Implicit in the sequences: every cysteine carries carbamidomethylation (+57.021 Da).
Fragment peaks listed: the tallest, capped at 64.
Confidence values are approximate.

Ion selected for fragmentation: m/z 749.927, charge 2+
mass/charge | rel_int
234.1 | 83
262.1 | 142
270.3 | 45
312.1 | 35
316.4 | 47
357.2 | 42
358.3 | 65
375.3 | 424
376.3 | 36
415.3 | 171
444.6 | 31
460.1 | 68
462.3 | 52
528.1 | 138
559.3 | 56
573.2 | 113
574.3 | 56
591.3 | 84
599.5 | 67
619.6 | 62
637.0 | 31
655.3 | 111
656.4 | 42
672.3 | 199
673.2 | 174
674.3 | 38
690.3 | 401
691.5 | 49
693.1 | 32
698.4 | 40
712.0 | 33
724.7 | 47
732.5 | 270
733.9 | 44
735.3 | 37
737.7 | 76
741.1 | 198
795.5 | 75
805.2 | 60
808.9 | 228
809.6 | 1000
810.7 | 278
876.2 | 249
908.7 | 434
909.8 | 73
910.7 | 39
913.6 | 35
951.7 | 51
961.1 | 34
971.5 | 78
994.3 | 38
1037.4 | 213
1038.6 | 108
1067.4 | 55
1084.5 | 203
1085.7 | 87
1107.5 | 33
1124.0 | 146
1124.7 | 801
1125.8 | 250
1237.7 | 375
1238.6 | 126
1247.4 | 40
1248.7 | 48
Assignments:
a2 or y2-H2O: 234.1
b2: 262.1
b3-H2O: 357.2
b3-NH3: 358.3
b3: 375.3
b3 iso1: 376.3
y3: 415.3
b4: 462.3
y4: 528.1
b5-H2O: 573.2
b5: 591.3
y5: 599.5
y11²⁺: 619.6
b6-H2O: 672.3
b6: 690.3
b6 iso1: 691.5
y12²⁺: 693.1
prec-H2O²⁺: 741.1
y7: 809.6
y7 iso1: 810.7
y8: 908.7
y8 iso1: 909.8
b9: 971.5
y9: 1037.4
b10: 1084.5
y10: 1124.7
y10 iso1: 1125.8
y11: 1237.7
y11 iso1: 1238.6
Leading candidate: NFLSEVPLALYTK[+4.0251] (confidence 99%)
Theoretical neutral mass: 1497.8381 Da; Bonds covered: 9 of 12; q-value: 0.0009; Protein: Sulfite reductase [NADPH] flavoprotein component (MET10, P39692); Species: Saccharomyces cerevisiae; Precursor neutral mass: 1497.839 Da; Stretches of unproven order: P7-L8, Y11-K13

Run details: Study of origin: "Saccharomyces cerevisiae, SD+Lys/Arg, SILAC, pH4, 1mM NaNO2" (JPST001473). The analysed material came from Saccharomyces cerevisiae. Light (control) and heavy Arg/Lys (nitrite-treated) whole-cell protein mixed equally, non-reducing SDS-PAGE, gel slices reduced, alkylated, trypsin-digested; nano-LC C18 gradient on LTQ-Orbitrap XL, top-3 CID MS/MS. Experimental condition: material: whole cells; medium: SD medium pH 4.0 with arginine and lysine; time: 1 h; extract: SDS-PAGE gel slice, trypsin digest; silac mix: light untreated control and heavy 1 mM NaNO2. Enzymatic digestion was performed using trypsin. Acquired with CID fragmentation. Low-resolution MS/MS; allow 0.5 m/z on fragment masses.